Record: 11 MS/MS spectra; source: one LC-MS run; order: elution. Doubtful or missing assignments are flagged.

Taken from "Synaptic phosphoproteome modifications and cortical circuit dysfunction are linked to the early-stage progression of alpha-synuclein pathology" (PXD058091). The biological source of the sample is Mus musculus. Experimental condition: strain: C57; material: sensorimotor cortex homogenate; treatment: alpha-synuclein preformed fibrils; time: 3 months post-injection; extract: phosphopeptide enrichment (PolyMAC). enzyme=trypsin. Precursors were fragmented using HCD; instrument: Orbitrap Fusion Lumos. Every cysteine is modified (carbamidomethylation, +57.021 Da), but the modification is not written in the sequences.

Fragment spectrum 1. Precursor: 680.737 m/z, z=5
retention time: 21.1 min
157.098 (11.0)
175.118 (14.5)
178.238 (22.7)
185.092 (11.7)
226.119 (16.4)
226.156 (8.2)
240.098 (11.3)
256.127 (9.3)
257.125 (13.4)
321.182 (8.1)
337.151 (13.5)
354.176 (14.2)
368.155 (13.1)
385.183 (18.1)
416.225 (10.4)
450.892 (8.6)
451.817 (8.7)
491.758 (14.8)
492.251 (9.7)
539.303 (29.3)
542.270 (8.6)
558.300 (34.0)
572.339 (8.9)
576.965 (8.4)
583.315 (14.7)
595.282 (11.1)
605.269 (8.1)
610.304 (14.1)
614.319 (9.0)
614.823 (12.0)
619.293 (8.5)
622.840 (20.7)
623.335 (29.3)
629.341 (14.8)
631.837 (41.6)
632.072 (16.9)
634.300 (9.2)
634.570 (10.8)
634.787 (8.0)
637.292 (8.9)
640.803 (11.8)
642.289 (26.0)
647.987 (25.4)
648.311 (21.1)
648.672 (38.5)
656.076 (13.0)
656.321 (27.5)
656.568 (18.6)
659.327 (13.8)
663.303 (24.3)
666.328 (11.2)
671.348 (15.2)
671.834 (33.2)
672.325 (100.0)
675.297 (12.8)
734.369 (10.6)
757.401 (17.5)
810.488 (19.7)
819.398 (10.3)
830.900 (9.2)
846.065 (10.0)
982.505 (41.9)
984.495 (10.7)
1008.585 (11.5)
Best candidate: QPQTQQQQQQQQQQQGLGQQAPQQAPSQAR (prob. 0.60)
What each peak is:
m/z 175.118: y1
m/z 558.300: y5
m/z 629.341: y6
m/z 757.401: y7
m/z 982.505: y9
m/z 491.758: y9++
m/z 226.119: b2
m/z 354.176: b3
m/z 337.151: b3-NH3

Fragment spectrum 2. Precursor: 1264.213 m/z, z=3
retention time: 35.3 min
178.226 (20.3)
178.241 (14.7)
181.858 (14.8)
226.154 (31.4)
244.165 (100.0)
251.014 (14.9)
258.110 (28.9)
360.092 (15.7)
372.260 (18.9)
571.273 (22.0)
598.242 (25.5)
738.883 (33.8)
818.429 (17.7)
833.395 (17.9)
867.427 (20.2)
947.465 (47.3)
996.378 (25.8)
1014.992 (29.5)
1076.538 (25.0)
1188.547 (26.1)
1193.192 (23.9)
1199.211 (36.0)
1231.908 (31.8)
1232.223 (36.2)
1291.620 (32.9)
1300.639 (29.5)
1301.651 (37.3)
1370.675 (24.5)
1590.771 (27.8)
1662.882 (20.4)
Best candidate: AEGAGTEEEGT(+79.97)PKES(+79.97)EPQAAADATEVKESTEEKPK (prob. 0.30); or AEGAGT(+79.97)EEEGT(+79.97)PKESEPQAAADATEVKESTEEKPK (prob. 0.20); or AEGAGT(+79.97)EEEGTPKES(+79.97)EPQAAADATEVKESTEEKPK (prob. 0.10)
The peaks do not settle the modification site.
What each peak is, assuming the first:
m/z 244.165: y2
m/z 372.260: y3
m/z 818.429: y7
m/z 947.465: y8
m/z 1590.771: y14
m/z 1014.992: y19++
m/z 1291.620: y23++
m/z 258.110: b3
m/z 226.154: y2-H2O
m/z 598.242: b7-H2O

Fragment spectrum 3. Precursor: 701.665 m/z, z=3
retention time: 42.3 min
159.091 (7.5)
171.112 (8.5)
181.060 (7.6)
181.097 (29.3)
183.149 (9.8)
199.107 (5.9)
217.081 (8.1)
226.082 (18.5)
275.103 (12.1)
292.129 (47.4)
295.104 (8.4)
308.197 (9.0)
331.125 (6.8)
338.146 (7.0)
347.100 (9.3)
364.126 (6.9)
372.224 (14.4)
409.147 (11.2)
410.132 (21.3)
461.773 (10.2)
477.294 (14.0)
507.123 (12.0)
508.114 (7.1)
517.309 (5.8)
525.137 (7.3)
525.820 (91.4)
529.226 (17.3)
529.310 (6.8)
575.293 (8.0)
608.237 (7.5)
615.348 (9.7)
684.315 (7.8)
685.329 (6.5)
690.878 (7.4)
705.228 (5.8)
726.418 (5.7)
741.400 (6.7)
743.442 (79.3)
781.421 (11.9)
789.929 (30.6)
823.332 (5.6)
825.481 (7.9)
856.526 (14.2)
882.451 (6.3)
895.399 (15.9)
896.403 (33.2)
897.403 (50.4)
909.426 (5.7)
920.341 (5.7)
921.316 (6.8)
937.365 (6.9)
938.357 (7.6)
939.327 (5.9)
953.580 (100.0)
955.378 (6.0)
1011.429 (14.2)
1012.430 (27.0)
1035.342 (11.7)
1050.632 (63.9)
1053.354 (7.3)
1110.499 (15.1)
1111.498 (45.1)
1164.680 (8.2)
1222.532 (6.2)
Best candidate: QNS(+79.97)DPTSENPPLPTRIEK (prob. 0.90)
Protein: Traf2 and NCK-interacting protein kinase (Tnik, P83510)
Species: Mus musculus
What each peak is:
m/z 743.442: y6
m/z 372.224: y6++
m/z 856.526: y7
m/z 953.580: y8
m/z 477.294: y8++
m/z 1050.632: y9
m/z 525.820: y9++
m/z 1164.680: y10
m/z 690.878: y12++
m/z 741.400: y13++
m/z 789.929: y14++
m/z 525.137: b4
m/z 1053.354: b9
m/z 726.418: y6-NH3
m/z 517.309: y9-NH3++
m/z 781.421: y14-NH3++
m/z 226.082: b2-NH3
m/z 507.123: b4-H2O
m/z 508.114: b4-NH3
m/z 705.228: b6-H2O
m/z 955.378: b9-H3PO4
m/z 1035.342: b9-H2O
m/z 171.112: int PT-CO
m/z 181.097: int PT-H2O
m/z 199.107: int PT
m/z 217.081: int SE
m/z 308.197: int PPL
m/z 331.125: int SEN
m/z 529.226: int PTSEN

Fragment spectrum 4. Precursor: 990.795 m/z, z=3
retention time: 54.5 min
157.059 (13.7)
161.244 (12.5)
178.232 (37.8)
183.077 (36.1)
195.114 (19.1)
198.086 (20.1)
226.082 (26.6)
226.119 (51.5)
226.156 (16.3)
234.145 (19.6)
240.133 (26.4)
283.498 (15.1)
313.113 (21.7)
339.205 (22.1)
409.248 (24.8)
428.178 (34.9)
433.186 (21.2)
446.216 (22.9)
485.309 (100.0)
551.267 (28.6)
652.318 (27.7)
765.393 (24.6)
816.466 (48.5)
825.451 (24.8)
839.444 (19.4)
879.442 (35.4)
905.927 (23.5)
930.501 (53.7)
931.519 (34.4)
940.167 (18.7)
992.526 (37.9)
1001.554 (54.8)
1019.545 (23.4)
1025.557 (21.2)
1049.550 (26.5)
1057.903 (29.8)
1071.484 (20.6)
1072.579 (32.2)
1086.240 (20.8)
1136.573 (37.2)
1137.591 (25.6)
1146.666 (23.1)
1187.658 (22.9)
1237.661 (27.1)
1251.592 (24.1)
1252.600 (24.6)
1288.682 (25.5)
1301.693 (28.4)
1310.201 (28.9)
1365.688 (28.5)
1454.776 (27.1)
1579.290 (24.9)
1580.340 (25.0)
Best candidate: QNSS(+79.97)PPSSLNKNNSAIDSGINLTTDTSK (prob. 0.50); or QNSSPPSSLNKNNS(+79.97)AIDSGINLTTDTSK (prob. 0.15); or QNSSPPS(+79.97)SLNKNNSAIDSGINLTTDTSK (prob. 0.10); or QNSSPPSS(+79.97)LNKNNSAIDSGINLTTDTSK (prob. 0.10)
The peaks do not settle the modification site.
Protein: Plasma membrane calcium-transporting ATPase 2 (Atp2b2, Q9R0K7)
Species: Mus musculus
What each peak is, assuming the first:
m/z 234.145: y2
m/z 551.267: y5
m/z 652.318: y6
m/z 765.393: y7
m/z 879.442: y8
m/z 992.526: y9
m/z 1049.550: y10
m/z 1136.573: y11
m/z 1251.592: y12
m/z 433.186: y4-NH3
m/z 226.082: b2-NH3
m/z 313.113: b3-NH3
m/z 1252.600: y12 isotope

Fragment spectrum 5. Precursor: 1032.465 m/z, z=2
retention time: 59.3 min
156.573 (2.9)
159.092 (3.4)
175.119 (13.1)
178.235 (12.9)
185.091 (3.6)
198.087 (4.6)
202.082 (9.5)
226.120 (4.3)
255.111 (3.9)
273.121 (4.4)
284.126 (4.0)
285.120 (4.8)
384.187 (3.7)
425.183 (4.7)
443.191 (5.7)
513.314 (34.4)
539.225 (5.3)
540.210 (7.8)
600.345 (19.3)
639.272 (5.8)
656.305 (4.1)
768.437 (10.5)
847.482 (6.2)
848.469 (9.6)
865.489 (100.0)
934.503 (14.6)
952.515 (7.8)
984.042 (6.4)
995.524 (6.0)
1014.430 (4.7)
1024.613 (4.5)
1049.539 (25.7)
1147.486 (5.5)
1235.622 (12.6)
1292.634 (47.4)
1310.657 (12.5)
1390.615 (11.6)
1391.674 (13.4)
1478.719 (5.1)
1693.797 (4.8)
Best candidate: NSAGGTSVGWDS(+79.97)PPASPLQR (prob. 0.99)
Protein: Alpha-1-syntrophin (Snta1, Q61234)
Species: Mus musculus
What each peak is:
m/z 175.119: y1
m/z 513.314: y4
m/z 600.345: y5
m/z 768.437: y7
m/z 865.489: y8
m/z 1390.615: y12
m/z 202.082: b2
m/z 273.121: b3
m/z 847.482: y8-H2O
m/z 848.469: y8-NH3
m/z 934.503: y9-H3PO4
m/z 1049.539: y10-H3PO4
m/z 1235.622: y11-H3PO4
m/z 1292.634: y12-H3PO4
m/z 255.111: b3-H2O
m/z 656.305: b8-H2O
m/z 1014.430: b11-H2O
m/z 185.091: int SP
m/z 159.092: imm. W

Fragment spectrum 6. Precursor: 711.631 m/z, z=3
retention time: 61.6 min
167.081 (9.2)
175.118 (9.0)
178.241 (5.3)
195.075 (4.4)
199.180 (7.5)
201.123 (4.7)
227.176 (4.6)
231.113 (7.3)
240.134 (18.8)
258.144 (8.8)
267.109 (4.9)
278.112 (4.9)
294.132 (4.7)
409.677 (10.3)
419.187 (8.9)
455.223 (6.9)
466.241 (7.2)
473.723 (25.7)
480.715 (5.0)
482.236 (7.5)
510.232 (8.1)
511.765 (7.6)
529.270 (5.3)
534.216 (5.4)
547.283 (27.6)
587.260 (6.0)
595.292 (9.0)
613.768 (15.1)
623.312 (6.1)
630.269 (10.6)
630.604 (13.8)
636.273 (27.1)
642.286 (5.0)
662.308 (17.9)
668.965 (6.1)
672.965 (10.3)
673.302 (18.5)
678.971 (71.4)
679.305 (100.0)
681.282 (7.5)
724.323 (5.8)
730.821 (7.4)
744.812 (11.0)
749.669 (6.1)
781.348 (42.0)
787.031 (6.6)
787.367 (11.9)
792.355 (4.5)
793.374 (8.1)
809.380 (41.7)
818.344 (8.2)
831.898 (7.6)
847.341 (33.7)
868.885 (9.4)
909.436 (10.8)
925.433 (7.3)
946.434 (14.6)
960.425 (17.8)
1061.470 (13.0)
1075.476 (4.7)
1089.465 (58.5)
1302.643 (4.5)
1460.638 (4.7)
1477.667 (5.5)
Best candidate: (+42.01)-S(+79.97)FGRDMELEHFDERDK (prob. 0.90)
Protein: Serine/threonine-protein kinase DCLK1 (Dclk1, Q9JLM8)
Species: Mus musculus
What each peak is:
m/z 547.283: y4
m/z 662.308: y5
m/z 809.380: y6
m/z 946.434: y7
m/z 473.723: y7++
m/z 1075.476: y8
m/z 529.270: y4-H2O
m/z 792.355: y6-NH3
m/z 587.260: b5-H3PO4
m/z 294.132: b5-H3PO4++
m/z 847.341: b7-H3PO4
m/z 960.425: b8-H3PO4
m/z 480.715: b8-H3PO4++
m/z 1089.465: b9-H3PO4
m/z 613.768: b10-H3PO4++
m/z 744.812: b12-H3PO4++
m/z 678.971: parent-H3PO4+++
m/z 267.109: int EH
m/z 679.305: parent-H3PO4+++ isotope

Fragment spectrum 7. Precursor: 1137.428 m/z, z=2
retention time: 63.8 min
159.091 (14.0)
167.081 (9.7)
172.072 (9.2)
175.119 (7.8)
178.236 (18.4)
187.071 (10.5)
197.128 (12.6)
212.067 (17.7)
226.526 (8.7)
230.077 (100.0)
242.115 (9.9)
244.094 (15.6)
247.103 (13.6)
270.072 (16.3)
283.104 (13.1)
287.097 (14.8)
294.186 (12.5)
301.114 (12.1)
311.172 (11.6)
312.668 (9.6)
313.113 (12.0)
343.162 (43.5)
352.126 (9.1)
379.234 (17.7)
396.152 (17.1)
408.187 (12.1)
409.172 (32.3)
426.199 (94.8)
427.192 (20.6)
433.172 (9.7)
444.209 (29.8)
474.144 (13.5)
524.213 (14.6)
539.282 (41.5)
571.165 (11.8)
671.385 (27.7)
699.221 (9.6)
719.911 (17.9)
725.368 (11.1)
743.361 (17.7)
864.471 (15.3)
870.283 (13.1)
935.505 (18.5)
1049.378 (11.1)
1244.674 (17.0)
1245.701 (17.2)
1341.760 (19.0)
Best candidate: DNLTLWTS(+79.97)DQQDDDGGEGNN (prob. 0.65); or DNLTLWT(+79.97)SDQQDDDGGEGNN (prob. 0.25)
The peaks do not settle the modification site.
Protein: 14-3-3 protein gamma (Ywhag, P61982)
Species: Mus musculus
What each peak is, assuming the first:
m/z 247.103: y2
m/z 433.172: y4
m/z 230.077: b2
m/z 343.162: b3
m/z 444.209: b4
m/z 743.361: b6
m/z 287.097: y3-NH3
m/z 212.067: b2-H2O
m/z 426.199: b4-H2O
m/z 539.282: b5-H2O
m/z 725.368: b6-H2O
m/z 172.072: int GN
m/z 187.071: int GE
m/z 244.094: int DQ
m/z 283.104: int EGN-H2O
m/z 301.114: int EGN
m/z 474.144: int QDDD
m/z 159.091: imm. W

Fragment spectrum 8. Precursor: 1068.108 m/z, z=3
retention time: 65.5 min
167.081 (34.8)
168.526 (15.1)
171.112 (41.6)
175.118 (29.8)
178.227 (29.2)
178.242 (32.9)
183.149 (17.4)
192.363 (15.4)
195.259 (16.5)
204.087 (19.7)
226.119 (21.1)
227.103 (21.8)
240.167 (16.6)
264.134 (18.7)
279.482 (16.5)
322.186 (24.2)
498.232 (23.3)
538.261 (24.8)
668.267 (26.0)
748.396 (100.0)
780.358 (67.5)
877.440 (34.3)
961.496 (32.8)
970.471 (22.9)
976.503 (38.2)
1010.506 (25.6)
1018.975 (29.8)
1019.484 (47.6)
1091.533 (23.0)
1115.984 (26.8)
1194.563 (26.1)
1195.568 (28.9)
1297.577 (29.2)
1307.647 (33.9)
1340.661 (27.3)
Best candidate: LGEES(+79.97)KEPLSDEDEEDNDDVEPISEFR (prob. 0.65); or LGEESKEPLS(+79.97)DEDEEDNDDVEPISEFR (prob. 0.25)
The peaks do not settle the modification site.
Protein: Methylosome subunit pICln (Clns1a, Q923F1)
Species: Mus musculus
What each peak is, assuming the first:
m/z 175.118: y1
m/z 322.186: y2
m/z 226.119: y3++
m/z 538.261: y4
m/z 748.396: y6
m/z 877.440: y7
m/z 976.503: y8
m/z 1091.533: y9
m/z 171.112: b2

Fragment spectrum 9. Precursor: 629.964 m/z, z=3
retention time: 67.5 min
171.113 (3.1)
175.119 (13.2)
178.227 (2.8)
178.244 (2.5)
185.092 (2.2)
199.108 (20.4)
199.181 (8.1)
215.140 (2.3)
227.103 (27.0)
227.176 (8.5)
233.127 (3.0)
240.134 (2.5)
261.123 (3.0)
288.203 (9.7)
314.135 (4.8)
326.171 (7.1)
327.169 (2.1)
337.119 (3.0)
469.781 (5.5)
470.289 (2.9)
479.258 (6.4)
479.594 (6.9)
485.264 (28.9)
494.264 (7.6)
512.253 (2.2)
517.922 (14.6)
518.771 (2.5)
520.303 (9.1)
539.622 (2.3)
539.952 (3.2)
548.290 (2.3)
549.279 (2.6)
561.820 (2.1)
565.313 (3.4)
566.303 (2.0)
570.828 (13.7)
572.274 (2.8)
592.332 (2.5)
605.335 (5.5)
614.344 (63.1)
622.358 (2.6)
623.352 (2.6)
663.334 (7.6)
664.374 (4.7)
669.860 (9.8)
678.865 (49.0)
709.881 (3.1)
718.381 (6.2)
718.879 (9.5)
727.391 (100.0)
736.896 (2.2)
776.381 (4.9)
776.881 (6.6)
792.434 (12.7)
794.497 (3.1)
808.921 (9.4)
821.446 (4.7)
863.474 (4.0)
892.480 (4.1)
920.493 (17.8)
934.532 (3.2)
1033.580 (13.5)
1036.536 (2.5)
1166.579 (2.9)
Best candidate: (+42.01)-MYPESTTGSPARLS(+79.97)LR (prob. 0.85); or (+42.01)-MYPESTTGS(+79.97)PARLSLR (prob. 0.10)
The peaks do not settle the modification site.
Protein: Voltage-gated potassium channel subunit beta-2 (Kcnab2, P62482)
Species: Mus musculus
What each peak is, assuming the first:
m/z 175.119: y1
m/z 288.203: y2
m/z 892.480: y7
m/z 1036.536: y9
m/z 518.771: y9++
m/z 663.334: y12++
m/z 776.381: y14++
m/z 517.922: y14+++
m/z 572.274: y15+++
m/z 337.119: b2
m/z 794.497: y7-H3PO4
m/z 469.781: y9-H3PO4++
m/z 520.303: y10-H3PO4++
m/z 570.828: y11-H3PO4++
m/z 614.344: y12-H3PO4++
m/z 678.865: y13-H3PO4++
m/z 727.391: y14-H3PO4++
m/z 808.921: y15-H3PO4++
m/z 185.092: int SP
m/z 199.108: int PE-CO
m/z 227.103: int PE
m/z 233.127: int YP-CO
m/z 261.123: int YP
m/z 314.135: int PES
m/z 776.881: y14++ isotope

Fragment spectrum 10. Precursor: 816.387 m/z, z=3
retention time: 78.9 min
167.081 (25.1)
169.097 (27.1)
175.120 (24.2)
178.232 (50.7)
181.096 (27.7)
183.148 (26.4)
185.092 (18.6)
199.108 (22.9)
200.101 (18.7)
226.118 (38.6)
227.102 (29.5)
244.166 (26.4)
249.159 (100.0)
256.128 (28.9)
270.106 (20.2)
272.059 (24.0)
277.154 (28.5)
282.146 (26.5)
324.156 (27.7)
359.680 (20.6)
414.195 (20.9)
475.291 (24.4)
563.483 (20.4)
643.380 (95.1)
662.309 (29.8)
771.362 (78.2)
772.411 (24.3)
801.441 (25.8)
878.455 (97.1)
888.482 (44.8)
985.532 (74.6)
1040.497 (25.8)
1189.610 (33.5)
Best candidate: YLSFT(+79.97)PPEKDGFPSGTPALNTK (prob. 0.60); or YLS(+79.97)FTPPEKDGFPSGTPALNTK (prob. 0.30)
The peaks do not settle the modification site.
Protein: Serine/threonine-protein kinase PAK 2 (Pak2, Q8CIN4)
Species: Mus musculus
What each peak is, assuming the first:
m/z 475.291: y4
m/z 643.380: y6
m/z 801.441: y8
m/z 888.482: y9
m/z 985.532: y10
m/z 1189.610: y12
m/z 878.455: y17++
m/z 277.154: b2
m/z 249.159: a2
m/z 167.081: int PS-H2O
m/z 169.097: int PA
m/z 181.096: int TP-H2O
m/z 185.092: int PS
m/z 199.108: int TP
m/z 227.102: int PE
m/z 256.128: int GTP
m/z 324.156: int PPE

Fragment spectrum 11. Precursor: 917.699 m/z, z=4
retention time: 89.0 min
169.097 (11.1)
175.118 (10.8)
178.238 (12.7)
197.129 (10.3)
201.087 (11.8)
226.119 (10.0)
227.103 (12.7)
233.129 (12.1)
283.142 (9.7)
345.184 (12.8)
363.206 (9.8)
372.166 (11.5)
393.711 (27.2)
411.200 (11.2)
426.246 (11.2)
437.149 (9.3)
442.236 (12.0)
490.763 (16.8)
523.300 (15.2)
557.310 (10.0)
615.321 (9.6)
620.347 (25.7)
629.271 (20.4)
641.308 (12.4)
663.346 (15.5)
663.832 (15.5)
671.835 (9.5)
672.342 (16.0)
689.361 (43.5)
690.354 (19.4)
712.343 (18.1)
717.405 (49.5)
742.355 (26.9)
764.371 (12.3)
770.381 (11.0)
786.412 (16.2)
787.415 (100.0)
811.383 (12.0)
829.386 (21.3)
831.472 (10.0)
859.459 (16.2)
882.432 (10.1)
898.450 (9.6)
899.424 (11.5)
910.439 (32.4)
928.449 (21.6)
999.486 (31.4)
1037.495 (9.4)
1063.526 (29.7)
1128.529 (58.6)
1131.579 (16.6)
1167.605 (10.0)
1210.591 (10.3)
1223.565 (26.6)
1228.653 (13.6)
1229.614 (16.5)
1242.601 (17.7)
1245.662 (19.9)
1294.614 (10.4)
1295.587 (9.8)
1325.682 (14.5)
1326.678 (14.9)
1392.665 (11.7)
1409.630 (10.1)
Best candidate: GIPPPPQTAPPPPPAPYYFDSGPPPTFS(+79.97)PPPPPGR (prob. 0.90)
Protein: SH3 and multiple ankyrin repeat domains protein 3 (Shank3, Q4ACU6)
Species: Mus musculus
What each peak is:
m/z 175.118: y1
m/z 426.246: y4
m/z 523.300: y5
m/z 620.347: y6
m/z 717.405: y7
m/z 712.343: y13++
m/z 859.459: b9
m/z 393.711: y8-H3PO4++
m/z 1131.579: y11-H3PO4
m/z 1228.653: y12-H3PO4
m/z 1325.682: y13-H3PO4
m/z 663.346: y13-H3PO4++
m/z 1210.591: y23-H3PO4++
m/z 831.472: a9
m/z 557.310: int PPPPPA
m/z 1326.678: y13-H3PO4 isotope
Another precursor seems to contribute: AYHEQLSVAEITNACFEPANQMVK [z=3] - b3 372.166, b5 629.271, b6 742.355, y7 787.415, b7 829.386, b8 928.449, b9 999.486, y9 1063.526, b10 1128.529